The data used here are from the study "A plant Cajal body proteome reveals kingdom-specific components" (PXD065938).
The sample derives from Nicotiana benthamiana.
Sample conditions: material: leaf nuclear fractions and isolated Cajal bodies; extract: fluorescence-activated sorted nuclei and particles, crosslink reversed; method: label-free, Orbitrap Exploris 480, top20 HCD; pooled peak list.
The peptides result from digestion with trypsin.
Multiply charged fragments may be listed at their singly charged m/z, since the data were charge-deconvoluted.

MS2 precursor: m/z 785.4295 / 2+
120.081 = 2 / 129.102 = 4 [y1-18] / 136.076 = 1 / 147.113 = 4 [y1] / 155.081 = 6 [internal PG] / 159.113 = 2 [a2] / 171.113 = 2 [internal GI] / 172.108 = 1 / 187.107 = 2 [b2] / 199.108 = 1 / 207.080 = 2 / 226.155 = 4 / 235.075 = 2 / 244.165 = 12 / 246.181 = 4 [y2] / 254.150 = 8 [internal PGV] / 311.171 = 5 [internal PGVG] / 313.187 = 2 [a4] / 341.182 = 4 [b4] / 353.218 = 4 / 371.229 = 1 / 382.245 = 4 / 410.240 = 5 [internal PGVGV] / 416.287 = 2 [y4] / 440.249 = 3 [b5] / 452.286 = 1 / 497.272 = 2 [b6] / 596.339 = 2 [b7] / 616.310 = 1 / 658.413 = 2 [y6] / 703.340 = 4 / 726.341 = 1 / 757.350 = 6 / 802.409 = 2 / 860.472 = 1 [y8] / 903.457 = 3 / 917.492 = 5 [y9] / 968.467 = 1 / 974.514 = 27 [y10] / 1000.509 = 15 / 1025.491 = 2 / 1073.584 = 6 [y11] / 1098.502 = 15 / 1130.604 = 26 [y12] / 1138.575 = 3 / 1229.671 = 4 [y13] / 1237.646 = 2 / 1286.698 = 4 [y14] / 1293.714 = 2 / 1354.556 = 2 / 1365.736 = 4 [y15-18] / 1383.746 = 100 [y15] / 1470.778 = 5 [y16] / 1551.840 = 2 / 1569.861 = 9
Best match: VSPGVGVGGSDLEGIVK
Confidence in the match: near certain, 99%
PTMs: none
Elemental formula: C68H116N18O24
Matched intensity: 69%
Bond coverage: 13 of 16
Neutral mass: 1568.844 Da
Order not fixed by the main ion series: S10-D11, L12-E13, G14-I15